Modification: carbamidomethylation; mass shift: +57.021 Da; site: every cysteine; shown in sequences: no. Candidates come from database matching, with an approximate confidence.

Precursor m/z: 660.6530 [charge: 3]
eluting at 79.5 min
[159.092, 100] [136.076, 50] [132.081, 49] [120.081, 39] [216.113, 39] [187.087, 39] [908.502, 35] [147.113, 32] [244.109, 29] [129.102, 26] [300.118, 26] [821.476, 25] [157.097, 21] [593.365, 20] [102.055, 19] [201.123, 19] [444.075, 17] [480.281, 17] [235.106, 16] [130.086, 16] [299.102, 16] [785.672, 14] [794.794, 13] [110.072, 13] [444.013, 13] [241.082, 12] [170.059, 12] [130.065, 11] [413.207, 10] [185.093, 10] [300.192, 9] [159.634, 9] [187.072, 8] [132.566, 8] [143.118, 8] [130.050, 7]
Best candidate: GWWEEEASPSDILSFVK - high, 90%
PTMs: none
Formula: C92H130N20O29
Monoisotopic mass: 1978.9313 Da
Error: +3.0 ppm
Bond coverage: 6 of 16
Protein: 4-alpha-glucanotransferase (FUT82_07830, A0A0B7GU09)
Location: 551-567
Observed mass: 1978.937 Da
Marked peaks:
imm(E)	102.055
imm(F)	120.081
y1-H2O	129.102
y1-NH3	130.086
y1	147.113
SP-CO internal	157.097
imm(W)	159.092
SP internal	185.093
LS internal	201.123
a2	216.113
SF internal	235.106
b2	244.109
PSD internal	300.118
y4	480.281
y5	593.365
y7	821.476
y8	908.502

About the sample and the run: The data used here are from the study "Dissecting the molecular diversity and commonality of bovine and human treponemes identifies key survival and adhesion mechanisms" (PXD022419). Digestion protease: trypsin. Source instrument: Q Exactive.